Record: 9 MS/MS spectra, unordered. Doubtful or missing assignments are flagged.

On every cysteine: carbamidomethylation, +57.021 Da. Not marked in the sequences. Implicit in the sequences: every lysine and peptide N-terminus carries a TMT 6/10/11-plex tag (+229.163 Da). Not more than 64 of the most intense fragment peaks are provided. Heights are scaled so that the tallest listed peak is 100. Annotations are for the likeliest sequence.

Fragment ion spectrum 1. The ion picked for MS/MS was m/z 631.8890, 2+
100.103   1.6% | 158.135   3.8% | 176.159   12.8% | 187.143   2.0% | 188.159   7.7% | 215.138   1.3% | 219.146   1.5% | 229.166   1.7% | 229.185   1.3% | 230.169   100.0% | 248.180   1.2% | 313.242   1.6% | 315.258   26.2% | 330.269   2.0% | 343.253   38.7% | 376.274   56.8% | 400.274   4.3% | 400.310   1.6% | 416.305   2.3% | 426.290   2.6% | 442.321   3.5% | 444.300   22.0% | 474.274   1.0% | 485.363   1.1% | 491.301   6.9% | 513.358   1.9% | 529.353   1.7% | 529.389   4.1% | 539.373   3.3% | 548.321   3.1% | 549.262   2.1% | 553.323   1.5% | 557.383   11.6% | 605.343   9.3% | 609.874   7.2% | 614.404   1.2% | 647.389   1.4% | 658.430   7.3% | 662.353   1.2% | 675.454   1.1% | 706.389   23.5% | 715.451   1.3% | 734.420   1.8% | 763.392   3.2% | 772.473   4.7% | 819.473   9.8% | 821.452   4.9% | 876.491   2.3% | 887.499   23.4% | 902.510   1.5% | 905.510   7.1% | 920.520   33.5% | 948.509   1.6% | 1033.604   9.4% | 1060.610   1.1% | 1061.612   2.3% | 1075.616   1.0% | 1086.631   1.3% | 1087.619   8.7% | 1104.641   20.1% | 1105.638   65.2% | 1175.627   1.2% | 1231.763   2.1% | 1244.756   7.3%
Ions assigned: y1 376.274 | y2 491.301 | y3 605.343 | y4 706.389 | y5 819.473 | y6 920.520 | b1 343.253 | b2 444.300 | b3 557.383 | b4 658.430 | b5 772.473 | b6 887.499 | y2-NH3 474.274 | y6-H2O 902.510 | b2-H2O 426.290 | b3-H2O 539.373 | a1 315.258 | a2 416.305 | a3 529.389 | int(TI-CO) 187.143 | int(TI) 215.138 | whole tag 230.169
Candidate: ITITNDK
Conf.: strong, 90%
Alternatives: nothing close
Monoisotopic mass: 1261.7647 Da
Precursor error: -1.0 ppm
Explained intensity: 65%

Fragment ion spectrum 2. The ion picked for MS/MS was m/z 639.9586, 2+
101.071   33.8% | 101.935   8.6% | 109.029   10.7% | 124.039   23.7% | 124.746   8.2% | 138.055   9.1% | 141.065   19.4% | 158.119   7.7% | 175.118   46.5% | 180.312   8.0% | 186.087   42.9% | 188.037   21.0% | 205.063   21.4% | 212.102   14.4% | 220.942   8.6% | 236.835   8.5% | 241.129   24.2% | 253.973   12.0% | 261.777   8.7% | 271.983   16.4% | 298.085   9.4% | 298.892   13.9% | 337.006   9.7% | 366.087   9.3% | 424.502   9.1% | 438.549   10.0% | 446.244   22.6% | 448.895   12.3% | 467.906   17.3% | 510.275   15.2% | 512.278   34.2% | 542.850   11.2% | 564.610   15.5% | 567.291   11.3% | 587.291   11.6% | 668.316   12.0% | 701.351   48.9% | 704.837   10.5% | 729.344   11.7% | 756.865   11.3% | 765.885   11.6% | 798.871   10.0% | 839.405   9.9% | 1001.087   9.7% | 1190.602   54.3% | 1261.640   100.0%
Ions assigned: -
Candidate: unidentified

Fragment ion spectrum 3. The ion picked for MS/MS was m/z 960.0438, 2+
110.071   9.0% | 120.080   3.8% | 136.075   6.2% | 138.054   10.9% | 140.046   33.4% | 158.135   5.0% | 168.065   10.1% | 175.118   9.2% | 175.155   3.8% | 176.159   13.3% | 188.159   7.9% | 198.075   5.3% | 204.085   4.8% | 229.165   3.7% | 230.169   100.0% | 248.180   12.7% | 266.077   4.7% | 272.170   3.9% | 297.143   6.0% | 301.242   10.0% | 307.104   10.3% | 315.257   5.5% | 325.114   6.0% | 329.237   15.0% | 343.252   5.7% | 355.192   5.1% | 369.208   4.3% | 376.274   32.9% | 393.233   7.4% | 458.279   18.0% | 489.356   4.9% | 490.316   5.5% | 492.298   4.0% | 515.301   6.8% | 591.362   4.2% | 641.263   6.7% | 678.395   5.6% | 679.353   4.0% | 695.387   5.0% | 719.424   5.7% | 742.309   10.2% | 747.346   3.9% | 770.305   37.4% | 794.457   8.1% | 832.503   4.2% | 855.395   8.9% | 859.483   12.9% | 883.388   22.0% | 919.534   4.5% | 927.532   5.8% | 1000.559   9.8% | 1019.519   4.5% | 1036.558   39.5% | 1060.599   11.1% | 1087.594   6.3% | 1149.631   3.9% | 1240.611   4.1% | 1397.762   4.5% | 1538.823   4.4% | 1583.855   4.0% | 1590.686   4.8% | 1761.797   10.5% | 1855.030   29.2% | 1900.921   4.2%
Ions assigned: y1 376.274 | y7 1000.559 | y8 1087.594 | b1 393.233 | b2 492.298 | b5 719.424 | b6 832.503 | b7 919.534 | imm. Y 136.075 | whole tag 230.169
Candidate: YVGGLLSPEQQAAK
Conf.: weak, 55%
Alternatives: another sequence or form (weak, 45%)

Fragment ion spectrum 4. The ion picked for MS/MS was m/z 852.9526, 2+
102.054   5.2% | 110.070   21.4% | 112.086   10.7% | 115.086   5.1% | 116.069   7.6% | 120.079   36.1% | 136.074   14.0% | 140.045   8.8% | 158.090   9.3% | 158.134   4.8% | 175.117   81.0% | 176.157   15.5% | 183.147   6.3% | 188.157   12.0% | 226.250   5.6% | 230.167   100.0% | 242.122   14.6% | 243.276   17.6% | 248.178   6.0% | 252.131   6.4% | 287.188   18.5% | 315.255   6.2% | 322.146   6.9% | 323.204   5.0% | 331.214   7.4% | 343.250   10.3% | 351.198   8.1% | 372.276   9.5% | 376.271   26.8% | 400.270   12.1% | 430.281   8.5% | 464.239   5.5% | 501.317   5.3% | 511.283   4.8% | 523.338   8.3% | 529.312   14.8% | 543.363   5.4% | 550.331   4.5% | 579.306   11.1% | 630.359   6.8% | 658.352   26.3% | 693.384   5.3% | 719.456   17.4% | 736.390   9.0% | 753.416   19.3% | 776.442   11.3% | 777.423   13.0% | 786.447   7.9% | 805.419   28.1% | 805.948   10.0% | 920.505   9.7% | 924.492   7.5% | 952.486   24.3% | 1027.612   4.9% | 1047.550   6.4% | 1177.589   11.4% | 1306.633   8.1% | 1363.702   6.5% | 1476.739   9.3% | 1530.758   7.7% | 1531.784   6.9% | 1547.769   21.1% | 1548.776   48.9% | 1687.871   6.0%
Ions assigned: y1 175.117 | y7 753.416 | y9 1047.550 | b1 287.188 | b2 400.270 | b3 529.312 | b4 658.352 | b5 805.419 | b6 952.486 | y1-NH3 158.090 | y7-NH3 736.390 | a2 372.276 | a3 501.317 | a4 630.359 | a5 777.423 | a6 924.492 | int(PPG) 252.131 | int(PPGV) 351.198 | int(PPGVLD) 579.306 | imm. E 102.054 | imm. R-NH3 112.086 | imm. F 120.079 | whole tag 230.167
Candidate: GLEEFFPPGVLDR
Conf.: moderate, 80%
Alternatives: another sequence or form (very weak, 20%)

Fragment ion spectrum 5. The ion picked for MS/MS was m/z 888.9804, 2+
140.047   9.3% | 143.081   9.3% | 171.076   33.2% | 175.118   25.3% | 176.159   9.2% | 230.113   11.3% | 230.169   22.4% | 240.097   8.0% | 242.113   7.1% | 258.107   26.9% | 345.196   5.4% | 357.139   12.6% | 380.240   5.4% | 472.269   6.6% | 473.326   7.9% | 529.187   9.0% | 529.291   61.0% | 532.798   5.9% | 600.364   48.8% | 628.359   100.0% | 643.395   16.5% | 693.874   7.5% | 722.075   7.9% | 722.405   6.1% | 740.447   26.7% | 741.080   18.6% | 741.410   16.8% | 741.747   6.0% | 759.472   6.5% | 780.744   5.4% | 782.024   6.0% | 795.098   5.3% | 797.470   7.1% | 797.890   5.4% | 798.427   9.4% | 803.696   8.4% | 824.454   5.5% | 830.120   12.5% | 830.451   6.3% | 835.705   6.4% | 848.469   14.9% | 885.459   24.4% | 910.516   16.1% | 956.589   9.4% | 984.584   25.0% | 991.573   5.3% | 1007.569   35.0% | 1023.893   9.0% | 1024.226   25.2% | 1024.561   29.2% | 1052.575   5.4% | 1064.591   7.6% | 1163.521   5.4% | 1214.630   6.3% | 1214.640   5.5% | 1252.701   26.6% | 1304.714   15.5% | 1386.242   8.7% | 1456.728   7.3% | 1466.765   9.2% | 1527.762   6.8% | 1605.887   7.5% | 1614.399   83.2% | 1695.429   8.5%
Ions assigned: -
Candidate: none found

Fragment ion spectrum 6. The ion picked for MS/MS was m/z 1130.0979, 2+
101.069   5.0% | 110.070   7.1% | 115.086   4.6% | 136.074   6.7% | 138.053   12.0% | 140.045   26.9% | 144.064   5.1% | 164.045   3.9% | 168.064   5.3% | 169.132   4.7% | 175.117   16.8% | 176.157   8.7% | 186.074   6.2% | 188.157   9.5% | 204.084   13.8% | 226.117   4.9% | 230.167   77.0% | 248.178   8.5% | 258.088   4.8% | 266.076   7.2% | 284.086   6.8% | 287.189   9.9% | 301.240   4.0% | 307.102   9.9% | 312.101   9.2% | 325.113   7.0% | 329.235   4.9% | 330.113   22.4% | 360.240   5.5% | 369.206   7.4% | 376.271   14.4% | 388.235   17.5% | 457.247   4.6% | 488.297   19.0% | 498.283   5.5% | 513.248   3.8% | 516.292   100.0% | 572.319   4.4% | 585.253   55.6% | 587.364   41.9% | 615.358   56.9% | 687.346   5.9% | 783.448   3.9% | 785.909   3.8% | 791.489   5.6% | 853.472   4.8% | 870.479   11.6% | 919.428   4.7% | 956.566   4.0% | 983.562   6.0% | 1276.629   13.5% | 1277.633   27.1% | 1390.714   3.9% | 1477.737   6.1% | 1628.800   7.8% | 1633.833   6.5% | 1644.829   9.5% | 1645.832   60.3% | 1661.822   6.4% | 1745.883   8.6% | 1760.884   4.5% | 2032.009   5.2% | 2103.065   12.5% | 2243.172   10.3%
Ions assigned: y1 175.117 | y4 457.247 | y8 919.428 | y11 1276.629 | y15 1644.829 | b1 287.189 | b2 388.235 | b3 516.292 | b4 615.358 | b6 783.448 | b7 870.479 | b8 983.562 | b3-H2O 498.283 | a2 360.240 | a3 488.297 | a4 587.364 | imm. Q 101.069 | imm. Y 136.074 | whole tag 230.167
Candidate: GTQVPASLPFINQYGGPQR
Conf.: strong, 90%
Alternatives: nothing close
Monoisotopic mass: 2258.2011 Da
Precursor error: -8.8 ppm
Explained intensity: 47%

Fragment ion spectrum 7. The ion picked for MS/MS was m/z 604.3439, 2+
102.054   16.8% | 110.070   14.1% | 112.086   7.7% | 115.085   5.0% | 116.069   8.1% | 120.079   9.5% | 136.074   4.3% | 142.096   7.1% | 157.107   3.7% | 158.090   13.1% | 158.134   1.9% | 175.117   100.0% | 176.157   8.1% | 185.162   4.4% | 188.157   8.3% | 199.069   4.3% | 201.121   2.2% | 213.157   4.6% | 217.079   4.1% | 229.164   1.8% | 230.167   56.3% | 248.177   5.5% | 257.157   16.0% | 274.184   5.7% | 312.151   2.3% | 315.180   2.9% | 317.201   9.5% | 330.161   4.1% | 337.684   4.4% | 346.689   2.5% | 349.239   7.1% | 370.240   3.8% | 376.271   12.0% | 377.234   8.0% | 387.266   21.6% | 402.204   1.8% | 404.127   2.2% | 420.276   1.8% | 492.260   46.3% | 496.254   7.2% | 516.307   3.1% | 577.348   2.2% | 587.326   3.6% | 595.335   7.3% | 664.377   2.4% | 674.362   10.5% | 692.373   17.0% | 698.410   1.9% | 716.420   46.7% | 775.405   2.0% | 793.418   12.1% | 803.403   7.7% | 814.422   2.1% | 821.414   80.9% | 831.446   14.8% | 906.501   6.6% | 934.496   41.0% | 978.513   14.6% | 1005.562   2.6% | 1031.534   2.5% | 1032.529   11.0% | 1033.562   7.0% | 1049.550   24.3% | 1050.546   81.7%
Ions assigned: y1 175.117 | y2 274.184 | y3 387.266 | y4 516.307 | y6 716.420 | y7 831.446 | b1 377.234 | b2 492.260 | b4 692.373 | b5 821.414 | b6 934.496 | b7 1033.562 | y1-H2O 157.107 | y1-NH3 158.090 | y2-NH3 257.157 | y3-NH3 370.240 | y6-H2O 698.410 | y7-NH3 814.422 | b3-H2O 587.326 | b4-H2O 674.362 | b5-H2O 803.403 | a1 349.239 | a3 577.348 | a4 664.377 | a5 793.418 | a6 906.501 | a7 1005.562 | p-H2O^2+ 595.335 | int(LV-CO) 185.162 | int(SE-H2O) 199.069 | int(LS) 201.121 | int(LV) 213.157 | int(SE) 217.079 | int(LSE-H2O) 312.151 | int(LSE) 330.161 | imm. E 102.054 | imm. R-NH3 112.086 | imm. F 120.079 | whole tag 230.167
Candidate: FDLSELVR
Conf.: strong, 90%
Alternatives: nothing close
Monoisotopic mass: 1206.6811 Da
Precursor error: -6.5 ppm
Explained intensity: 71%

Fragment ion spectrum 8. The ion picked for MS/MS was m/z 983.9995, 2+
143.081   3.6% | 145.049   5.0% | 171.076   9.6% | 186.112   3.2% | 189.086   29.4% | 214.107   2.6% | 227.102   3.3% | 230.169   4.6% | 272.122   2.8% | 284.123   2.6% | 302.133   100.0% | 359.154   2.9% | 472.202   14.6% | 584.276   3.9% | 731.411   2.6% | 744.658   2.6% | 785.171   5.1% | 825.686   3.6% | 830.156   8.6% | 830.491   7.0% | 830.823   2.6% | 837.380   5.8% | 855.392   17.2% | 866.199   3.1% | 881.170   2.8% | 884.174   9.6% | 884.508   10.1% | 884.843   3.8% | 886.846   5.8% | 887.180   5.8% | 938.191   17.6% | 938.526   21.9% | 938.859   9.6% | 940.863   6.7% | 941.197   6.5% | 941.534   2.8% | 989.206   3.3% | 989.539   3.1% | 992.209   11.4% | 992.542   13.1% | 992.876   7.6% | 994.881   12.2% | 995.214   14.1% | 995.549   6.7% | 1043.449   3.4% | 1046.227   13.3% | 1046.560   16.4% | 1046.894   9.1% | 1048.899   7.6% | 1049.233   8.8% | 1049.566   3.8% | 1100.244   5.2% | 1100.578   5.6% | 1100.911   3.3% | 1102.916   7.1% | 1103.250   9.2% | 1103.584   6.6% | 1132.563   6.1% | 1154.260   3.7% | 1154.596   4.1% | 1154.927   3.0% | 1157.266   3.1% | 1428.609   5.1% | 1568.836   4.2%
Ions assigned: -
Candidate: unidentified

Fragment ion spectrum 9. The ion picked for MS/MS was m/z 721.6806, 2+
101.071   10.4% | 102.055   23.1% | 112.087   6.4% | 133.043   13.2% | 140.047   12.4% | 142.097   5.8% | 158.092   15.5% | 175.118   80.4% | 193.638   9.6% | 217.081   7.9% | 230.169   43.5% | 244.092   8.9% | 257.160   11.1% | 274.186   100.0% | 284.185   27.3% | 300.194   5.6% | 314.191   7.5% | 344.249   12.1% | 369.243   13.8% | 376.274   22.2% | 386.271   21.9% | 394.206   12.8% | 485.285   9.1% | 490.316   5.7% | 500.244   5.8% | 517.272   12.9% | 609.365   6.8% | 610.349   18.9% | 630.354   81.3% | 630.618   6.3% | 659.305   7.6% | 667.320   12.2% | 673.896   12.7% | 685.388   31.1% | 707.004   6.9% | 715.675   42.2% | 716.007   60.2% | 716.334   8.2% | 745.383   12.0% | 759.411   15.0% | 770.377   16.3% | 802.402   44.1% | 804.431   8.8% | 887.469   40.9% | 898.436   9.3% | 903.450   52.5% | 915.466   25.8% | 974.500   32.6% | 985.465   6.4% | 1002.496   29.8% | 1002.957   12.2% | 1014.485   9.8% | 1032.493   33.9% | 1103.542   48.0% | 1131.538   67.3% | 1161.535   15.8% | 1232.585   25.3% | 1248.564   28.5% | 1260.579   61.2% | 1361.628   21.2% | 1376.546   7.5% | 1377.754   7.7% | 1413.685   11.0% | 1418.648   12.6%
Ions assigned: -
Candidate: none found

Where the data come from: The specimen is from Nematostella vectensis. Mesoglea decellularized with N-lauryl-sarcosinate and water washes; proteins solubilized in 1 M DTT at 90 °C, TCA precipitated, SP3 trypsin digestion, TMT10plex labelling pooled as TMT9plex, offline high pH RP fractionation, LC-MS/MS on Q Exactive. Protease used: trypsin. The measurements were made on Q Exactive.